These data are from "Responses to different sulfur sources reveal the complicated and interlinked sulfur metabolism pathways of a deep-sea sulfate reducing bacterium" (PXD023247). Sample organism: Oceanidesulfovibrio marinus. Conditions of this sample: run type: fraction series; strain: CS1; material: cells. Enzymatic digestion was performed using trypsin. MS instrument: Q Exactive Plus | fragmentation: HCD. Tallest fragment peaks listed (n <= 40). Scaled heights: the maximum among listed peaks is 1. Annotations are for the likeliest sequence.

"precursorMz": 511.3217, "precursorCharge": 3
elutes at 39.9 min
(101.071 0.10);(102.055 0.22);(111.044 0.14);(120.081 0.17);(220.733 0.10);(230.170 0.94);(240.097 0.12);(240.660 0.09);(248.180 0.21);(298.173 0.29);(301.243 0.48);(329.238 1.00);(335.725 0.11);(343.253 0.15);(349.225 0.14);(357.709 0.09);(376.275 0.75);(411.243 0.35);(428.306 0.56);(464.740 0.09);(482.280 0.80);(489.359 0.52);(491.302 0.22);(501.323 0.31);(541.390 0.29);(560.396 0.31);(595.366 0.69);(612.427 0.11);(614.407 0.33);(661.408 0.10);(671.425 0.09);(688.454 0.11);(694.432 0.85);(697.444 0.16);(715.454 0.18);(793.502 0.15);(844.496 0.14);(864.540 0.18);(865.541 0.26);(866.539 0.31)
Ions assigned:
- y1, 376.275
- y2, 489.359
- y3, 560.396
- y4, 688.454
- b1, 343.253
- b3, 501.323
- b4, 614.407
- b5, 715.454
- b6, 844.496
- y4-NH3, 671.425
- b5-H2O, 697.444
- immonium Q, 101.071
- immonium E, 102.055
- tag ion, 230.170
Peptide: [TMT6plex]-ITGLTEQALK[TMT6plex]
Posterior probability: 0.99
Modified residues: a TMT 6/10/11-plex tag on the N-terminus and a TMT 6/10/11-plex tag on K10
Elemental formula: C63[13C]8H124N14[15N]2O20
Calculated monoisotopic mass: 1530.9387 Da
Precursor mass error: +3.0 ppm
Explained intensity: 35%
Cleavages seen: 8 of 9
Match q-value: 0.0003
Observed mass: 1530.943 Da